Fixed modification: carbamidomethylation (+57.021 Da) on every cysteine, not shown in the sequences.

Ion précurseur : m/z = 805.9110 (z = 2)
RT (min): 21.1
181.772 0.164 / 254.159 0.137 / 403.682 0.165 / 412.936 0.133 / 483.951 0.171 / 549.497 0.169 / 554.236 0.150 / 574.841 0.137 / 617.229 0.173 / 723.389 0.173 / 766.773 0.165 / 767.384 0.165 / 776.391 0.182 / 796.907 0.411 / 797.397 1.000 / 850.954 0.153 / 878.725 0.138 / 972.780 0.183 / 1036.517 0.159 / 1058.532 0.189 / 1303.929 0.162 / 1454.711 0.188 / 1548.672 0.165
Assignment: RPSPHPSEGLHGPSR
Confidence in the match: highly likely, 90%
Modifications: none | Monoisotopic mass: 1609.8073 Da | Precursor mass error: +0.1 ppm | Intensity explained: 47% | Protein match: t-SNARE coiled-coil homology domain-containing protein (CTHT_0060980, G0SF67) | Precursor neutral mass: 1609.807 Da
Identified fragments:
723.39 y7
1036.52 y10
1454.71 y14
254.16 b2
1058.53 b10
796.91 prec-H2O^2
797.40 prec-NH3^2

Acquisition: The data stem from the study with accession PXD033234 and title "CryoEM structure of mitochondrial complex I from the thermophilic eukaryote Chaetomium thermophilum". The biological material was derived from Thermochaetoides thermophila. The sample: material: purified mitochondrial complex I. Proteolysis was carried out with trypsin. Setup: Orbitrap Fusion Lumos, HCD.